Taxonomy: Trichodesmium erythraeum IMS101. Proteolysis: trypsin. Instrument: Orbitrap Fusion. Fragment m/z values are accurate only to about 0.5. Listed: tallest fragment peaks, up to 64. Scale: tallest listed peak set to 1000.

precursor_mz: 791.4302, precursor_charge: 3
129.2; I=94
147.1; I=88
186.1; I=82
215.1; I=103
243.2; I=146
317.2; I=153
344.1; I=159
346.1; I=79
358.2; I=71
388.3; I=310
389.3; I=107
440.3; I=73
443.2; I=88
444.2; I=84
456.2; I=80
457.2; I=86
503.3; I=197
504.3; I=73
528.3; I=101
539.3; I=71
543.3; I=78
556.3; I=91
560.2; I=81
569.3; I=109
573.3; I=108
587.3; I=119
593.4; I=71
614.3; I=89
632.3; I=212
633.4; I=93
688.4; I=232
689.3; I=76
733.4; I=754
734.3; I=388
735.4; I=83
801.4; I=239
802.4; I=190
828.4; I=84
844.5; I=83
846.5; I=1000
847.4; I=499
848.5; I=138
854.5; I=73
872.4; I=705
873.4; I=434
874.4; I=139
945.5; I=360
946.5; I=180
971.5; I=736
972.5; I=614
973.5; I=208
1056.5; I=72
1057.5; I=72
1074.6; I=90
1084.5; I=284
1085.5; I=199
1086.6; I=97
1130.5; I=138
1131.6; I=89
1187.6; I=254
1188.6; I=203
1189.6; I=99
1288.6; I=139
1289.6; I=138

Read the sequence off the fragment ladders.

For the precursor at m/z 791.4302 in charge state 3+, the neutral mass is 2371.269 Da.

For the y series, read from the C-terminus and start from water plus a proton (19.018):
y1 147.1: +128.1 = K/Q
y3 317.2: +170.1 = a gap (could be A + V, or G + L/I, in either order)
y4 388.3: +71.1 = A
y5 503.3: +115.0 = D
y6 632.3: +129.0 = E
y7 733.4: +101.1 = T
y8 846.5: +113.1 = L/I
y9 945.5: +99.0 = V
y11 1130.5: +185.0 = a gap (could be A + N, or G + K/Q, in either order)
y12 1187.6: +57.1 = G
y13 1288.6: +101.0 = T
MH+ exceeds the last y ion by 1083.7, corresponding to a stretch that the mass alone does not identify

b series (read from the N-terminus; start 1.007, a proton):
b? 573.3: +572.3 = a stretch that the mass alone does not identify
b? 688.4: +115.1 = D
b? 801.4: +113.0 = L/I
b? 872.4: +71.0 = A
b? 971.5: +99.1 = V
b? 1084.5: +113.0 = L/I

Reading, N- to C-terminus: (572.3 Da)DLAVLTG(185.0 Da)VLTEDA(170.1 Da)(K/Q) (unresolved stretches are given as masses). L is written for L/I.

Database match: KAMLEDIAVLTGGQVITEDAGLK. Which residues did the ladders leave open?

Gap 572.3 -> KAMLE (572.299)
Gap 185.0 -> GQ (185.080)
Gap 170.1 -> GL (170.106)
Total: 2371.267 Da calculated, 2371.269 Da from the precursor.

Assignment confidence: 99%
What each peak is: 846.5: y8; 733.4: y7; 971.5: b9; 872.4: b8; 847.4: y8 13C; 873.4: b8 13C; 734.3: y7 13C; 945.5: y9; 388.3: y4; 1084.5: b10; 1187.6: y12; 801.4: b7; 688.4: b6; 632.3: y6; 1188.6: y12 13C; 1085.5: b10 13C; 503.3: y5; 946.5: y9 13C; 317.2: y3; 243.2: y2-NH3; 1288.6: y13; 1289.6: y13 13C; 1130.5: y11; 573.3: b5; 389.3: y4 13C; 129.2: y1-H2O; 633.4: y6 13C; 1131.6: y11 13C; 614.3: y6-H2O; 147.1: y1; 828.4: y8-H2O; 844.5: a8; 689.3: b6 13C; 504.3: y5 13C; 854.5: b8-H2O; 1057.5: b21++; 593.4: b11++; 358.2: y7-H2O++